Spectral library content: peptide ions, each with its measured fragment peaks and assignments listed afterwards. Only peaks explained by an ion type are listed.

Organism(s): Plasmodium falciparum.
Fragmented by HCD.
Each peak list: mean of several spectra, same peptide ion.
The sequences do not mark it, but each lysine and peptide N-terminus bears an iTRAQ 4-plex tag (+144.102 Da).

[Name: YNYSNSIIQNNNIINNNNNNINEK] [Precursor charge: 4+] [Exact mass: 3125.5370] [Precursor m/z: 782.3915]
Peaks
101.071(10%) Imm-Q
102.055(14%) Imm-E
136.076(51%) Imm-Y
145.109(24%) whole tag
183.113(7%) int(SI-H2O)
184.073(21%) int(SN-H2O)
200.140(19%) int(NI-CO)
201.099(7%) int(NN-CO)
201.124(11%) int(SI)
202.083(10%) int(SN)
216.099(9%) int(NE-CO)
226.083(15%) int(NE-H2O)
228.135(21%) int(NI)
229.094(53%) int(NN)
242.151(10%) int(IQ)
243.110(8%) int(QN)
244.094(16%) int(NE)
291.216(100%) y_1
308.174(8%) b_1
342.179(14%) int(NNI)
343.138(19%) int(NNN)
402.249(17%) y_2-H2O
420.259(30%) y_2
422.218(13%) b_2
456.222(10%) int(NNNI)
517.277(10%) y_3-NH3
534.303(77%) y_3
557.286(12%) a_3
585.282(27%) b_3
647.388(26%) y_4
654.304(12%) b_4-H2O
672.314(19%) b_4
744.405(6%) y_5-NH3
761.432(18%) y_5
768.349(8%) b_5-H2O
786.359(26%) b_5
845.396(7%) a_6
855.378(42%) b_6-H2O
858.454(6%) y_6-NH3
873.390(51%) b_6
875.476(12%) y_6
958.483(7%) a_7
968.463(29%) b_7-H2O
986.475(21%) b_7
989.514(9%) y_7
1099.561(14%) b_8
1103.560(6%) y_8
ID confidence: 99%

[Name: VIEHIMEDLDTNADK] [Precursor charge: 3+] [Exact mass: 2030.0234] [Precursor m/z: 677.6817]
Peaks
145.108(9%) whole tag
243.133(3%) int(IE)
244.176(9%) b_1
245.076(2%) int(ED)
249.098(4%) int(EH-H2O)
261.090(5%) int(ME)
267.108(3%) int(EH)
274.188(2%) y_1-NH3
291.214(70%) y_1
312.185(10%) b_4^2+
357.261(9%) b_2
362.182(3%) int(IEH-H2O)
368.727(13%) b_5^2+
376.116(7%) int(MED)
380.193(5%) int(IEH)
388.231(3%) y_2-H2O
406.241(18%) y_2
434.247(11%) b_6^2+
458.310(5%) a_3
477.279(32%) y_3
486.304(54%) b_3
489.202(2%) int(IMED)
498.768(16%) b_7^2+
556.281(93%) b_8^2+
574.295(8%) y_4-NH3
591.322(31%) y_4
595.368(34%) a_4
612.825(4%) b_9^2+
623.363(100%) b_4
670.336(18%) b_10^2+
672.009(3%) precursor-NH3^3+
675.347(4%) y_5-NH3
692.369(36%) y_5
736.445(20%) b_5
789.386(6%) y_6-H2O
807.396(27%) y_6
867.486(6%) b_6
902.464(3%) y_7-H2O
920.484(6%) y_7
1035.505(3%) y_8
ID confidence: 99%

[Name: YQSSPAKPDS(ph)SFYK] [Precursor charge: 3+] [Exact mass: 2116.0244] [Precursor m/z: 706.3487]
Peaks
136.075(17%) Imm-Y
145.108(19%) whole tag
291.214(25%) y_1
308.173(12%) b_1
436.231(6%) b_2
454.278(11%) y_2
523.264(5%) b_3
525.794(38%) b_7^2+
592.286(9%) b_4-H2O
610.297(7%) b_4
621.346(4%) y_8-H3PO4^2+
631.835(14%) b_9^2+
666.345(4%) b_10-H3PO4^2+
673.689(100%) precursor-H3PO4^3+
688.377(5%) y_4
700.343(3%) precursor-H2O^3+
748.903(5%) y_11-H3PO4^2+
757.401(12%) y_5-H3PO4
792.419(7%) y_12-H3PO4^2+
856.449(5%) y_13-H3PO4^2+
969.480(20%) y_7-H3PO4
1067.451(4%) y_7
ID confidence: 95%

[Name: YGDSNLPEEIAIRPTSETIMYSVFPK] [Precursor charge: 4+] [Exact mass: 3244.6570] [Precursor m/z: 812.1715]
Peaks
136.076(24%) Imm-Y
145.108(8%) whole tag
159.113(2%) int(SV-CO)
186.124(4%) y_2-NH3^2+
187.108(2%) int(SV)
194.638(4%) y_2^2+
199.108(2%) int(PT)
217.135(2%) int(IM-CO)
223.108(2%) int(YS-CO)
227.103(5%) int(PE)
233.093(3%) int(YS-H2O)
245.130(1%) int(IM)
251.103(3%) int(YS)
267.117(5%) int(MY-CO)
268.172(2%) y_3^2+
291.216(38%) y_1
295.112(2%) int(MY)
308.174(4%) b_1
356.146(7%) int(PEE)
364.134(7%) int(MYS-H2O)
370.258(2%) y_2-H2O
382.144(2%) int(MYS)
388.269(100%) y_2
480.223(20%) b_3
517.328(4%) y_3-H2O
535.338(26%) y_3
567.255(3%) b_4
634.407(4%) y_4
653.302(2%) a_5
663.288(3%) b_5-H2O
681.299(22%) b_5
721.440(7%) y_5
766.388(7%) a_6
794.383(24%) b_6
801.919(3%) b_13^2+
884.503(4%) y_6
1009.007(6%) b_17^2+
1020.478(1%) b_8
1050.525(10%) b_18-H2O^2+
1059.531(11%) b_18^2+
1107.067(2%) b_19-H2O^2+
1116.073(5%) b_19^2+
1149.522(3%) b_9
1181.594(2%) b_20^2+
ID confidence: 99%

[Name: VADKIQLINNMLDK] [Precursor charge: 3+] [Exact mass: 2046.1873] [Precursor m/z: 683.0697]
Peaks
145.108(16%) whole tag
229.095(3%) int(NN)
274.188(4%) y_1-NH3
291.214(100%) y_1
351.722(5%) b_4^2+
402.245(3%) a_3
406.241(24%) y_2
408.265(7%) b_5^2+
430.241(30%) b_3
459.268(4%) int(ADK)
472.294(91%) b_6^2+
514.346(6%) int(KIQ)
519.329(37%) y_3
528.836(58%) b_7^2+
572.357(3%) int(ADKI)
585.380(16%) b_8^2+
642.399(15%) b_9^2+
677.063(3%) precursor-H2O^3+
677.395(13%) precursor-NH3^3+
690.909(4%) b_10-NH3^2+
699.421(11%) b_10^2+
702.439(7%) b_4
764.407(8%) y_5
764.939(4%) b_11^2+
809.486(3%) y_11^2+
815.522(6%) b_5
861.430(6%) y_6-NH3
878.453(17%) y_6
902.518(6%) y_13^2+
943.574(5%) b_6
991.538(3%) y_7
ID confidence: 99%